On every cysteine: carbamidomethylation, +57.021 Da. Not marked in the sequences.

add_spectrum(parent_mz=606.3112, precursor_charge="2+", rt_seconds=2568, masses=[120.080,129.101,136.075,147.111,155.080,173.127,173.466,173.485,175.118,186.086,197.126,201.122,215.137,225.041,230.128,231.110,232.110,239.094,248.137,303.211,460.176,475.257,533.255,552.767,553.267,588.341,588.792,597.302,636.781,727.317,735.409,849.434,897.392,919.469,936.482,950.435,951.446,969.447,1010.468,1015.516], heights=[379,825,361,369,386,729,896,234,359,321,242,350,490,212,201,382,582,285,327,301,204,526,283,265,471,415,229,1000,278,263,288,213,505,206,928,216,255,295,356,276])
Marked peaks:
147.111 y1 +K
303.211 y2 +R
475.257 y4 +GD
588.341 y5 +L
735.409 y6 +F
936.482 y8 +SN
533.255 b9(2+)
129.101 y1-H2O
460.176 b4-NH3
248.137 a2
597.302 precursor-H2O(2+)
120.080 Imm-F
Sequence: QFSNFLGDRK, 0.99
Mods: none
Molecular formula: C54H82N16O16
Calculated monoisotopic mass: 1210.6095 Da
Share of listed intensity explained: 37%
Cleavages seen: 6 of 9
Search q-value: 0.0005
Neutral mass: 1210.608 Da

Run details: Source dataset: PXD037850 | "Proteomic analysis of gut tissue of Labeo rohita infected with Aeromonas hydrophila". The biological source of the sample is Labeo rohita. Conditions of this sample: material: intestine tissue; treatment: vehicle (PBS injection); time: 48 hours post infection. The digestion used trypsin. The instrument was Orbitrap Fusion, and the fragmentation method was HCD.